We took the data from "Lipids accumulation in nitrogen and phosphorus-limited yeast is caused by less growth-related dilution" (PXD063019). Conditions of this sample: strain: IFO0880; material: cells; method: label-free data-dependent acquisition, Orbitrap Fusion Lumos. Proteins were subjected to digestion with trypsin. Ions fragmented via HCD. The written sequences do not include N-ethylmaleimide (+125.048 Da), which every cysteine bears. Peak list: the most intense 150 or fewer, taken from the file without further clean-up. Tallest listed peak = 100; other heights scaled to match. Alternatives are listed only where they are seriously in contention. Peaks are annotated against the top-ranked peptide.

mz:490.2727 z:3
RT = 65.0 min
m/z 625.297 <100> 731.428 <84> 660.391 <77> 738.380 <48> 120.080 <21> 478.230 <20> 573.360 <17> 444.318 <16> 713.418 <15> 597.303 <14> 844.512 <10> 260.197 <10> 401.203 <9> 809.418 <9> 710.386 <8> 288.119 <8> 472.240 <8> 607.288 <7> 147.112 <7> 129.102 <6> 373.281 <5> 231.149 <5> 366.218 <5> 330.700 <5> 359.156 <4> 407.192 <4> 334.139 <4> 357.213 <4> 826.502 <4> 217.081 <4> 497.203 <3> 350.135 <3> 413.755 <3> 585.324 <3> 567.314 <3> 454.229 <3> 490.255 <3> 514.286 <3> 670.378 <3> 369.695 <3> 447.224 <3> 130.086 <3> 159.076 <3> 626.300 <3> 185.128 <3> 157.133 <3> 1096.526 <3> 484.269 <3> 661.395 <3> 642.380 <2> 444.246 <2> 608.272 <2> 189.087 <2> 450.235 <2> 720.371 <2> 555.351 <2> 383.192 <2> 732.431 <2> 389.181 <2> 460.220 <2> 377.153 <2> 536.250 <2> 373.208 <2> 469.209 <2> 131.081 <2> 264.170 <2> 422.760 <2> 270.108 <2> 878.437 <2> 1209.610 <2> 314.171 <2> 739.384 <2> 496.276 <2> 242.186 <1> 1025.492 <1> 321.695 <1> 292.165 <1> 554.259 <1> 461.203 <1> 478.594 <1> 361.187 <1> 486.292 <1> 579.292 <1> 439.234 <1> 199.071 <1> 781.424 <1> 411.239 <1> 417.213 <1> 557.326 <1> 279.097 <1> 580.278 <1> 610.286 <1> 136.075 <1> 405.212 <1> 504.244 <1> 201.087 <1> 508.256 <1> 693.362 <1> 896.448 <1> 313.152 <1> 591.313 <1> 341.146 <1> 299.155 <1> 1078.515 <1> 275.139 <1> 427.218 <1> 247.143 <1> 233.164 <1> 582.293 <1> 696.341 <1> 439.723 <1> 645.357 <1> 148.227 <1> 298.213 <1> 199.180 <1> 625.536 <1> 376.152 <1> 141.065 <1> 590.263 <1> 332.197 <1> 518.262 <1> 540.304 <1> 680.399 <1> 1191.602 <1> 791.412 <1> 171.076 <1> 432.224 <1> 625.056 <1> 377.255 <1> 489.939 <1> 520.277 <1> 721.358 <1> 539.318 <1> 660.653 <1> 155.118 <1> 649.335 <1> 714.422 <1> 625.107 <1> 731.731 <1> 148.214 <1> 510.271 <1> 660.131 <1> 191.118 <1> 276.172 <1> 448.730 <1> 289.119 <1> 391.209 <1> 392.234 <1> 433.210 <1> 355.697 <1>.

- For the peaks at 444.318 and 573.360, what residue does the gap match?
  Delta = 129.042; match: glutamate (E) (residue mass 129.043).

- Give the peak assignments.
  y1	147.112
y2	260.197
y3	373.281
y4	444.318
y5	573.360
y6	660.391
y6^2	330.700
y7	731.428
y7^2	366.218
y8	844.512
y8^2	422.760
b2	292.165
b3	407.192
b4	478.230
b5	625.297
b5^2	313.152
b6	738.380
b6^2	369.695
b7	809.418
b7^2	405.212
b8	896.448
b8^2	448.730
b9	1025.492
b10	1096.526
b11	1209.610
y1-H2O	129.102
y1-NH3	130.086
y2-H2O	242.186
y5-H2O	555.351
y6-H2O	642.380
y6-H2O^2	321.695
y7-H2O	713.418
y7-H2O^2	357.213
y8-H2O	826.502
y8-H2O^2	413.755
b2-NH3	275.139
b3-H2O	389.181
b4-H2O	460.220
b4-NH3	461.203
b5-H2O	607.288
b5-NH3	608.272
b6-H2O	720.371
b6-NH3	721.358
b7-H2O	791.412
b8-H2O	878.437
b8-H2O^2	439.723
b9-H2O^2	504.244
b10-H2O	1078.515
b11-H2O	1191.602
a2	264.170
a4	450.235
a5	597.303
a6	710.386
a7	781.424
precursor-H2O^3	484.269
int AS-CO	131.081
int AS-H2O	141.065
int LA-CO	157.133
int AS	159.076
int LA	185.128
int SE-CO	189.087
int SE-H2O	199.071
int EA	201.087
int SE	217.081
int ASE-H2O	270.108
int YD	279.097
int ASE	288.119
int ALI	298.213
int EAL	314.171
int AFL	332.197
int DAF	334.139
int YDA	350.135
int ASEA	359.156
int LASE	401.203
int DAFL	447.224
int YDAF	497.203
imm(F)	120.080
imm(Y)	136.075
int ASE+i	289.119
b5+i	626.300
y6+i	661.395
y7-H2O+i	714.422
y7+i	732.431
b6+i	739.384

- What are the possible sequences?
  KYDAFLASEALIK
Conf.: high, 99%

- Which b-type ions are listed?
  b2, b3, b4, b5, b6, b7, b8, b9, b10 and b11.

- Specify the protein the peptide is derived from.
  Ribosomal protein (AAT19DRAFT_16003, A0A061AI54, Rhodotorula toruloides), residues 108 to 120 (other genes whose proteins hold it: 2).

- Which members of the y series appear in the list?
  y1, y2, y3, y4, y5, y6, y7 and y8.